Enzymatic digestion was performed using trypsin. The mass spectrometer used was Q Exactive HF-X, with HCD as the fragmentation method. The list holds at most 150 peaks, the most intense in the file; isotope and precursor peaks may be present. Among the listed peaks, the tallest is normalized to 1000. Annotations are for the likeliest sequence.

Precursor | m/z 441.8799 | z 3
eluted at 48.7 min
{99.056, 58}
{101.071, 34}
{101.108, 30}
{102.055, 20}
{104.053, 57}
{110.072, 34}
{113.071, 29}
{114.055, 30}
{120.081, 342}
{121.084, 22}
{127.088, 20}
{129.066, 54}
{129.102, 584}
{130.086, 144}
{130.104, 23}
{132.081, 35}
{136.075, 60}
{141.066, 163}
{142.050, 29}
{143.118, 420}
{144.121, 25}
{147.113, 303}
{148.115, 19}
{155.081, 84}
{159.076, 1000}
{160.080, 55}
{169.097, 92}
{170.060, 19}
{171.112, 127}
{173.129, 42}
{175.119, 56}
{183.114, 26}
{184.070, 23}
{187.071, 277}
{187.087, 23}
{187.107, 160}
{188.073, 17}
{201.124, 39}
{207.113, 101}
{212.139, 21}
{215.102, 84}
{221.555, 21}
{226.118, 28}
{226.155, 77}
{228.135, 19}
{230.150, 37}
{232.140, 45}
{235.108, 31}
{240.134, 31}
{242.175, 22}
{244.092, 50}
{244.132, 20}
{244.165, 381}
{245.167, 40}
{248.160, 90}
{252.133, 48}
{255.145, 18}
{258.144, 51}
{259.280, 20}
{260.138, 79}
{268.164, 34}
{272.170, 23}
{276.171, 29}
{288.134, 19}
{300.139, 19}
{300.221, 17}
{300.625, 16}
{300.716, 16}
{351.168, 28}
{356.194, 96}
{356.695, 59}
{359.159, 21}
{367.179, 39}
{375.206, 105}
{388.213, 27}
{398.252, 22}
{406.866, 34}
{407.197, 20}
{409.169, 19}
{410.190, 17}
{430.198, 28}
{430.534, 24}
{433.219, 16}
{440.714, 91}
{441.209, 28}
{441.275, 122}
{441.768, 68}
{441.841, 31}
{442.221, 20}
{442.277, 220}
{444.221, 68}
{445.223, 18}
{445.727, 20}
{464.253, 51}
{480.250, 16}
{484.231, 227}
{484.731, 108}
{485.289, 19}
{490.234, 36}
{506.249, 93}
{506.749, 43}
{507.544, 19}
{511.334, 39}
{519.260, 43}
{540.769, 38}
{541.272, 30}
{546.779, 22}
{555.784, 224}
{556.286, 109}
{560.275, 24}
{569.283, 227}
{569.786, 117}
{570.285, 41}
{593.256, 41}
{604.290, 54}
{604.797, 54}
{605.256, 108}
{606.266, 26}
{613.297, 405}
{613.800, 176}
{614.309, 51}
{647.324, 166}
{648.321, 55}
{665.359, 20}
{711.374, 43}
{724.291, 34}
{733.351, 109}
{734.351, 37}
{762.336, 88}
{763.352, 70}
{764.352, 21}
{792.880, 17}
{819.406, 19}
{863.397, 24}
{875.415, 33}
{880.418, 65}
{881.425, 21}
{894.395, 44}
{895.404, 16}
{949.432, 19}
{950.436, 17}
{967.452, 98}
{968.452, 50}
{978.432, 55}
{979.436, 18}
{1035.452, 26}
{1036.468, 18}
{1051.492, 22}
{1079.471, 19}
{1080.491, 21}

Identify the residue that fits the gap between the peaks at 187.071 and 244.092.
Spacing 57.021 -> glycine (G), residue mass 57.021.

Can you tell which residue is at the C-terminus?
Lysine (K).

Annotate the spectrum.
ion	m/z
y1+	147.113
y2+	244.165
y3+	375.206
y4+	490.234
y5+	605.256
y6+	733.351
y6++	367.179
y7+	880.418
y8+	967.452
y8++	484.231
y9++	540.769
y10++	569.283
y11++	604.797
b2+	187.071
b3+	244.092
b9+	949.432
y1-H2O+	129.102
y1-NH3+	130.086
y2-H2O+	226.155
y7-NH3+	863.397
y10-H2O++	560.275
a2+	159.076
int. AG-CO	101.071
int. AG	129.066
int. GL-CO	143.118
int. GL	171.112
int. LS-CO	173.129
int. LS-H2O	183.114
int. LS	201.124
int. SF-CO	207.113
int. SF	235.108
int. GLS-H2O	240.134
int. GLS	258.144
int. FK	276.171
imm K	101.108
imm M	104.053
imm F	120.081
imm F 13C	121.084
y1-H2O+ 13C	130.104
int. GL-CO 13C	144.121
y1+ 13C	148.115
a2+ 13C	160.080
b2+ 13C	188.073
y2+ 13C	245.167
y8++ 13C	484.731
y9++ 13C	541.272
y10++ 13C	569.786
y10++ 13C2	570.285
y6+ 13C	734.351
y7+ 13C	881.425
b9+ 13C	950.436
y8+ 13C	968.452

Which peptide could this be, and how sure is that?
* DAGLSFKDDMPK [very strong]

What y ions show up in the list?
y1, y2, y3, y4, y5, y6, y7, y8, y9, y10 and y11.

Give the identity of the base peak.
m/z 159.076 is a2+: the first 2 residues (DA), charge 1+, minus CO.

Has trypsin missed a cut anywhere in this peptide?
1, located after K7.